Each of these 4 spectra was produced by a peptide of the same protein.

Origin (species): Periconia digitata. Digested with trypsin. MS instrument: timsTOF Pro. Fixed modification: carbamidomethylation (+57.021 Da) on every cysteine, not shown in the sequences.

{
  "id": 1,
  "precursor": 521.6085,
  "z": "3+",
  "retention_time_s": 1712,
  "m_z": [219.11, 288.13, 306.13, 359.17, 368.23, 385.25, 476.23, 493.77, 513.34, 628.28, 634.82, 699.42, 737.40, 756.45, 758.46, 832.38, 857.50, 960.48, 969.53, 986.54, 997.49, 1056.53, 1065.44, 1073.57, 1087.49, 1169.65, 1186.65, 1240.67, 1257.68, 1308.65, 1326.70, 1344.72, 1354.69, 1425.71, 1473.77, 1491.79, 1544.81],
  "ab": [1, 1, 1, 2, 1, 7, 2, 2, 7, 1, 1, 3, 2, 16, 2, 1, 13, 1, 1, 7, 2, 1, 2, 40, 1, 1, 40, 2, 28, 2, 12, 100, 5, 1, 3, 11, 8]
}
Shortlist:
#1 AFSALSETGWKPLR (99%)
Annotated peaks: 385.25 y3 +PLR | 513.34 y4 +K | 699.42 y5 +W | 756.45 y6 +G | 857.50 y7 +T | 986.54 y8 +E | 493.77 y8++ | 1073.57 y9 +S | 1186.65 y10 +L | 1257.68 y11 +A | 1344.72 y12 +S | 1491.79 y13 +F | 219.11 b2 +AF | 368.23 y3-NH3 | 969.53 y8-NH3 | 1056.53 y9-NH3 | 1169.65 y10-NH3 | 1240.67 y11-NH3 | 1326.70 y12-H2O | 1473.77 y13-H2O | 737.40 y13-H2O++ | 359.17 b4-H2O

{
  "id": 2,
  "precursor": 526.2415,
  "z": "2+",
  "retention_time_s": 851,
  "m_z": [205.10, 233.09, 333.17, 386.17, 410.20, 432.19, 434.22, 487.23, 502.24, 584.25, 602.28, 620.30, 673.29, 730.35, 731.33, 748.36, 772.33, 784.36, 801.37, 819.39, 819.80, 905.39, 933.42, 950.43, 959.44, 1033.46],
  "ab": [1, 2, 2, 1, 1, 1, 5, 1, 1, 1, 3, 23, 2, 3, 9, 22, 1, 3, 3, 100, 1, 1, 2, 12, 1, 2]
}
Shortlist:
#1 TMAQWTADK (99%)
Annotated peaks: 333.17 y3 +ADK | 434.22 y4 +T | 620.30 y5 +W | 748.36 y6 +Q | 819.39 y7 +A | 410.20 y7++ | 950.43 y8 +M | 233.09 b2 +TM | 432.19 b4 +AQ | 905.39 b8 | 602.28 y5-H2O | 730.35 y6-H2O | 731.33 y6-NH3 | 933.42 y8-NH3 | 772.33 b7-H2O | 205.10 a2 | 487.23 internal AQWT

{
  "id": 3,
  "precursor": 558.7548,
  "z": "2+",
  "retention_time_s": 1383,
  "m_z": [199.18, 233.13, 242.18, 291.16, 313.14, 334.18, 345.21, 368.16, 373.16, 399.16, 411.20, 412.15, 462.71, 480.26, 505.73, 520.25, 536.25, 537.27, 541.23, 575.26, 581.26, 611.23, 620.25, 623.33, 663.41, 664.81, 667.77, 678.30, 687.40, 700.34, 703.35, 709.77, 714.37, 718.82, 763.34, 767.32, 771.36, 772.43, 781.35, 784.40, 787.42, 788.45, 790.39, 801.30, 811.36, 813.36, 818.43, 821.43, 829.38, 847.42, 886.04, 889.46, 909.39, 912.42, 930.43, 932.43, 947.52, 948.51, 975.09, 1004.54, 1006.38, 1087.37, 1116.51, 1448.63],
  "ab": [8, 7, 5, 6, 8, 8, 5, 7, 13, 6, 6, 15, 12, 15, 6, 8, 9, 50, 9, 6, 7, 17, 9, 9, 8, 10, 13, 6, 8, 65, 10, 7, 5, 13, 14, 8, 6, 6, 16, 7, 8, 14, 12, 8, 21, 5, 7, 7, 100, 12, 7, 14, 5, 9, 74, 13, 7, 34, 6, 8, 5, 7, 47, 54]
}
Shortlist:
#1 WTEYGFASR (99%)
Annotated peaks: 480.26 y4 | 537.27 y5 +G | 700.34 y6 +Y | 829.38 y7 +E | 930.43 y8 +T | 520.25 y5-NH3 | 811.36 y7-H2O | 912.42 y8-H2O | 399.16 b3-H2O

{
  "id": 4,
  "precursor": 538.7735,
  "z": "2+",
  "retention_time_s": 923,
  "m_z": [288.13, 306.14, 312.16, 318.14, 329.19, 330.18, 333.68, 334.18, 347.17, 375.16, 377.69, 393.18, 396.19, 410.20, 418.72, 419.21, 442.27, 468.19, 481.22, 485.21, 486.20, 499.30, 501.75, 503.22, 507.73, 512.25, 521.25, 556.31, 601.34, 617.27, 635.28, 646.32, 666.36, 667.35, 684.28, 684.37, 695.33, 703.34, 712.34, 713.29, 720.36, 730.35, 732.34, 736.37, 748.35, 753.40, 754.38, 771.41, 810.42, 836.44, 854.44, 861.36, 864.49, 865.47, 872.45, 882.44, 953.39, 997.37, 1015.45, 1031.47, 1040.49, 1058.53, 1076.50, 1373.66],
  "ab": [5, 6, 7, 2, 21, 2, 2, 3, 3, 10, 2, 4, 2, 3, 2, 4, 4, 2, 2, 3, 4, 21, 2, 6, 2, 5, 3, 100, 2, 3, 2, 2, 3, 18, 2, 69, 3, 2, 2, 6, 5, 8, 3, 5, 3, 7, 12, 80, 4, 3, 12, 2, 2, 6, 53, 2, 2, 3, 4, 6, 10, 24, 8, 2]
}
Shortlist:
#1 GFTSQGGLPGR (99%)
Annotated peaks: 329.19 y3 +PGR | 442.27 y4 +L | 499.30 y5 +G | 556.31 y6 +G | 684.37 y7 +Q | 771.41 y8 +S | 872.45 y9 +T | 306.14 b3 +GFT | 393.18 b4 +S | 635.28 b7 +QGG | 748.35 b8 +L | 312.16 y3-NH3 | 667.35 y7-NH3 | 334.18 y7-NH3++ | 753.40 y8-H2O | 754.38 y8-NH3 | 377.69 y8-NH3++ | 854.44 y9-H2O | 501.75 y10-NH3++ | 288.13 b3-H2O | 375.16 b4-H2O | 503.22 b5-H2O | 617.27 b7-H2O | 730.35 b8-H2O | 720.36 a8

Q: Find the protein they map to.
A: Uncharacterized protein (PDIGIT_LOCUS12450, A0A9W4UQT6).

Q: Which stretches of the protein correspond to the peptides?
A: TMAQWTADK (77-85), WTEYGFASR (86-94), AFSALSETGWKPLR (387-400), GFTSQGGLPGR (655-665).

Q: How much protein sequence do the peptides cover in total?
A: Of the 722 residues in the protein, the peptides cover 43, or 6%.